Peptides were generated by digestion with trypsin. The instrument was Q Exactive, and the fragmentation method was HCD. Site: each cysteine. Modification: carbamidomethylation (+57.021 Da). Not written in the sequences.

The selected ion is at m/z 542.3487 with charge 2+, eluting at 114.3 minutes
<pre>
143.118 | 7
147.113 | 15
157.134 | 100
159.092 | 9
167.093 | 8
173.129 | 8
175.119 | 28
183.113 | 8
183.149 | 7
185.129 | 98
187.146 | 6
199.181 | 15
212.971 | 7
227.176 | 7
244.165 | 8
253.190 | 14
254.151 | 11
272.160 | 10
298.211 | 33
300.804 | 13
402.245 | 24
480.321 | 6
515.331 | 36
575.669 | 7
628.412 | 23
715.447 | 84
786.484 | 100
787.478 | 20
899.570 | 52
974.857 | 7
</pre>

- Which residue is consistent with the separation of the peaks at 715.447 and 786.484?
  Between the peaks lies a gap of 71.037, matching alanine (A), for which the residue mass is 71.037.

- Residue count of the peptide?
  Its length is 10 residues.

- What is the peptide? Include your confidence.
  ALLASLIVQR
Probability: 99%
Competing matches: none found

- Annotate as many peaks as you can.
  m/z 175.12: y1
m/z 402.25: y3
m/z 515.33: y4
m/z 628.41: y5
m/z 715.45: y6
m/z 786.48: y7
m/z 899.57: y8
m/z 185.13: b2
m/z 298.21: b3
m/z 157.13: a2
m/z 199.18: int(LL-CO)
m/z 227.18: int(LL)
m/z 254.15: int(LAS-H2O)
m/z 272.16: int(LAS)